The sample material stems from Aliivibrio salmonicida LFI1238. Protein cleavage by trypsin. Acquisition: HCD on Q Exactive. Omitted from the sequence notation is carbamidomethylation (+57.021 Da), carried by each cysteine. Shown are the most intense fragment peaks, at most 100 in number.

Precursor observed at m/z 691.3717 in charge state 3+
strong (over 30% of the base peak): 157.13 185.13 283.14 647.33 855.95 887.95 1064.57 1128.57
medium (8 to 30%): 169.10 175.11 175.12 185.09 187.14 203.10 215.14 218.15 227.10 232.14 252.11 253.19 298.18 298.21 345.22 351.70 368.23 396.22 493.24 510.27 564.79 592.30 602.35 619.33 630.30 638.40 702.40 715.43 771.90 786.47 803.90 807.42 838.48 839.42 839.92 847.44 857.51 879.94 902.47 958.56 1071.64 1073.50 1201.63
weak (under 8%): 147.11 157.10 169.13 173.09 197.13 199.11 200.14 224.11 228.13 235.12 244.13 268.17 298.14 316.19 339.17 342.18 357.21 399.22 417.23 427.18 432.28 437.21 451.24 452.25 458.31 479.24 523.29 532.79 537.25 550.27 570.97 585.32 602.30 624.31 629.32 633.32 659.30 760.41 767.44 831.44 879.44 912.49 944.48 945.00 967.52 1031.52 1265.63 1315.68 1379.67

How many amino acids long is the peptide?
The peptide is 19 residues long.

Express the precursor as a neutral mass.
Multiplying (m/z − 1.00728) by 3 gives a neutral mass of 2071.093 Da.

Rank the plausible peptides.
AIIPANINHPEAEPM[Oxidation]IIGR (prob. 0.99)

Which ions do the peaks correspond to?
175.12 y1 | 232.14 y2 | 345.22 y3 | 458.31 y4 | 702.40 y6 | 351.70 y6²⁺ | 831.44 y7 | 902.47 y8 | 1031.52 y9 | 1128.57 y10 | 564.79 y10²⁺ | 1265.63 y11 | 633.32 y11²⁺ | 1379.67 y12 | 803.90 y14²⁺ | 839.42 y15²⁺ | 887.95 y16²⁺ | 592.30 y16³⁺ | 944.48 y17²⁺ | 185.13 b2 | 298.21 b3 | 638.40 y6-CH4SO | 767.44 y7-CH4SO | 838.48 y8-CH4SO | 967.52 y9-CH4SO | 1064.57 y10-CH4SO | 532.79 y10-CH4SO²⁺ | 1201.63 y11-CH4SO | 624.31 y11-H2O²⁺ | 1315.68 y12-CH4SO | 771.90 y14-CH4SO²⁺ | 807.42 y15-CH4SO²⁺ | 855.95 y16-CH4SO²⁺ | 879.44 y16-NH3²⁺ | 912.49 y17-CH4SO²⁺ | 157.13 a2 | 283.14 internal PAN | 298.14 internal PEA | 342.18 internal NIN | 396.22 internal IPAN | 427.18 internal PEAE | 479.24 internal NINH | 510.27 internal PANIN | 647.33 internal PANINH | 839.92 y15²⁺ iso1 | 879.94 y16-NH3²⁺ iso1